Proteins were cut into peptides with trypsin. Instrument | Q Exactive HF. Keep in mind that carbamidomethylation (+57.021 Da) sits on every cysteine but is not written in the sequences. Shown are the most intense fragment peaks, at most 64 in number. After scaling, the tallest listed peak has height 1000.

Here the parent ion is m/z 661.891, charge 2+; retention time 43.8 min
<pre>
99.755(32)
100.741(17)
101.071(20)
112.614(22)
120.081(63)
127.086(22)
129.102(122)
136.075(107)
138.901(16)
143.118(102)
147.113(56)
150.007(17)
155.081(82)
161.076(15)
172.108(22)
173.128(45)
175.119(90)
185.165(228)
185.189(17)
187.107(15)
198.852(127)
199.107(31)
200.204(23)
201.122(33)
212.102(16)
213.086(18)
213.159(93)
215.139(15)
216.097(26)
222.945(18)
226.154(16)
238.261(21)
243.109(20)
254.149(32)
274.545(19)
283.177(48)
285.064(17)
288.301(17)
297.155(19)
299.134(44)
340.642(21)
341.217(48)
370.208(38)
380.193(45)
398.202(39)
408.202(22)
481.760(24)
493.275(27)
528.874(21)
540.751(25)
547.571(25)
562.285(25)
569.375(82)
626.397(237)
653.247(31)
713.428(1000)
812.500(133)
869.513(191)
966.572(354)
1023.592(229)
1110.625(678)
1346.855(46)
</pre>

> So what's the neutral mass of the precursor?
First m/z − 1.00728, then × 2: 1321.767 Da.

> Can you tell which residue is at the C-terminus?
The residue is arginine (R).

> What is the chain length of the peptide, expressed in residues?
Residues: 14.

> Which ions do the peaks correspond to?
y1 175.119 | y5 569.375 | y6 626.397 | y7 713.428 | y8 812.500 | y9 869.513 | y10 966.572 | y11 1023.592 | y12 1110.625 | b2 213.159 | b6-18 493.275 | a2 185.165 | GP-28 internal 127.086 | GP internal 155.081 | VS internal 187.107 | GPG internal 212.102 | PGV internal 254.149 | SGPG internal 299.134 | PGVSG internal 398.202

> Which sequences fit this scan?
LVSGPGVSGPVVVR
Probability correct: 99%

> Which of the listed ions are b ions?
b2.

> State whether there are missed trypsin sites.
Zero.

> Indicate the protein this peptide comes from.
PDZ domain-containing protein (A0A5K4F910), residues 1998 to 2011.

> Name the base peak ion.
The peak at m/z 713.428 is assigned to y7, which represents the last 7 residues (SGPVVVR), charge 1+.